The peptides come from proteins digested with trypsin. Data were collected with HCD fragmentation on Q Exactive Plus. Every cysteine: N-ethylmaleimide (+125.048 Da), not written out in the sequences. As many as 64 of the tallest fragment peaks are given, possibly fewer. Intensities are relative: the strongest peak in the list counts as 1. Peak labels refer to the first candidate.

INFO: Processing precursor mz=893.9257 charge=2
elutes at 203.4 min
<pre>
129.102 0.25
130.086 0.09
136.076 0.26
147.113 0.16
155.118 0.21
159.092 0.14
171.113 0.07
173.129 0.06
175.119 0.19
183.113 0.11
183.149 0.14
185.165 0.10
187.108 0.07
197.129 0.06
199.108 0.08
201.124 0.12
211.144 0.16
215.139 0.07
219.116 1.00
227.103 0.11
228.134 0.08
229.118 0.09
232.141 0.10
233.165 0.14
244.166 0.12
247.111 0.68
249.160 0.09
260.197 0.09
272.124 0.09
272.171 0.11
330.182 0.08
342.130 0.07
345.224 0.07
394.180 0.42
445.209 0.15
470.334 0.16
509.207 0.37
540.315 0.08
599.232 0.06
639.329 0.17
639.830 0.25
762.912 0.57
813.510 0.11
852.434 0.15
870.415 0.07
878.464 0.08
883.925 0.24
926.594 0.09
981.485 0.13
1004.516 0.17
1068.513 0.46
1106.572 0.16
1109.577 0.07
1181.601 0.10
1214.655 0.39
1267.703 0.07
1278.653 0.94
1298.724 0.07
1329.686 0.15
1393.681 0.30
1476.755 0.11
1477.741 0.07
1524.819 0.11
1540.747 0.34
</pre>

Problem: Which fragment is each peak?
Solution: y1 175.119, y2 232.141, y3 345.224, y5 639.329, y7 852.434, y8 981.485, y9 1068.513, y10 1181.601, y11 1278.653, y11++ 639.830, y12 1393.681, y13 1540.747, b2 247.111, b3 394.180, b4 509.207, y9-CH4SO 1004.516, y11-CH4SO 1214.655, y12-CH4SO 1329.686, y13-CH4SO 1476.755, b2-CH4SO 183.113, b3-CH4SO 330.182, b4-CH4SO 445.209, a2 219.116, internal-LG 171.113, internal-IS-CO 173.129, internal-PI-CO 183.149, internal-IS 201.124, internal-PI 211.144

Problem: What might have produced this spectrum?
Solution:
* M[+15.9949]VFDPISENVFM[+15.9949]LGR [firm, 99%]

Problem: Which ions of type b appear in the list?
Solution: b2, b3 and b4.

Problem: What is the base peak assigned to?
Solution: The peak at m/z 219.116 is the ion a2, which here means the first 2 residues (MV), charge 1+, minus CO.